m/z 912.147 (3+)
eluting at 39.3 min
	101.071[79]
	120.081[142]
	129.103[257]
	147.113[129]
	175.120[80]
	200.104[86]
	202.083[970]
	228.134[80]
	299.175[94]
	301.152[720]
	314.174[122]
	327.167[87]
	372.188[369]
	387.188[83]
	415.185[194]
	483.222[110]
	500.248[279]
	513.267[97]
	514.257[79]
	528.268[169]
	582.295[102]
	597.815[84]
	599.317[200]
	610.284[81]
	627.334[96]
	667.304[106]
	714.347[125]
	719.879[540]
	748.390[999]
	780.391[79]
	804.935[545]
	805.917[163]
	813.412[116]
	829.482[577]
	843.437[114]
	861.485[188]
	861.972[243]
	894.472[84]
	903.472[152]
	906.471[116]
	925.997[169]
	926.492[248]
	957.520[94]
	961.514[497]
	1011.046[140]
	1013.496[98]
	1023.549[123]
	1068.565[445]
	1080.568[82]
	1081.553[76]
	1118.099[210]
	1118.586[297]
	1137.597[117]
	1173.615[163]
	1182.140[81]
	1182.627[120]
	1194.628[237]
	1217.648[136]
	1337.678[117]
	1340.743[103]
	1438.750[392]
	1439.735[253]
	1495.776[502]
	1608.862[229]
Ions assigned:
| m/z | ion |
|---|---|
| 147.11 | y1 +K |
| 829.48 | y9 |
| 1023.55 | y11 +GH |
| 1137.60 | y13 +GG |
| 1194.63 | y14 +G |
| 597.82 | y14++ |
| 1438.75 | y16 +PF |
| 719.88 | y16++ |
| 1495.78 | y17 +G |
| 748.39 | y17++ |
| 1608.86 | y18 +L |
| 804.94 | y18++ |
| 861.49 | y19++ +I |
| 926.00 | y20++ +E |
| 961.51 | y21++ +A |
| 1011.05 | y22++ +V |
| 1068.57 | y23++ +D |
| 1118.10 | y24++ +V |
| 1182.14 | y25++ +Q |
| 1217.65 | y26++ +A |
| 202.08 | b2 +SN |
| 301.15 | b3 +V |
| 372.19 | b4 +A |
| 500.25 | b5 +Q |
| 599.32 | b6 +V |
| 714.35 | b7 +D |
| 813.41 | b8 +V |
| 1013.50 | b10 +AE |
| 129.10 | y1-H2O |
| 1173.62 | y25-NH3++ |
| 483.22 | b5-NH3 |
| 582.30 | b6-NH3 |
| 906.47 | parent-NH3+++ |
| 200.10 | internal AQ |
| 228.13 | internal QV |
| 299.18 | internal VAQ |
| 314.17 | internal VDV |
| 415.19 | internal DVAE |
| 101.07 | imm(Q) |
| 120.08 | imm(F) |
| 926.49 | y20++ iso1 |
ID: SNVAQVDVAEILGPFGGGGHPAAASATIK
Confidence in the match: very high
PTMs: none; Elemental formula: C120H192N34O39; Cleavages seen: 17 of 28; Protein: tRNA nucleotidyltransferase (CCA-adding enzyme) (SAMN02745219_01993, A0A1M6HEQ0); Protein positions: 257-285; Observed mass: 2733.419 Da; Stretches of unproven order: S1-N2, P14-F15, G19-H20, P21-I28

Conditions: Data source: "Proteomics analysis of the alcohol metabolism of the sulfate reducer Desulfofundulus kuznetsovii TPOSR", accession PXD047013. Organism(s): Desulfofundulus sp. TPOSR. Sample conditions: strain: TPOSR (DSM 110707); genome: GCF_011393055.1; material: cells; treatment: lactate (20 mM) as electron donor; time: mid-exponential phase. Peptides were produced with trypsin as the protease. MS2 spectra: HCD, acquired on Orbitrap Exploris 480.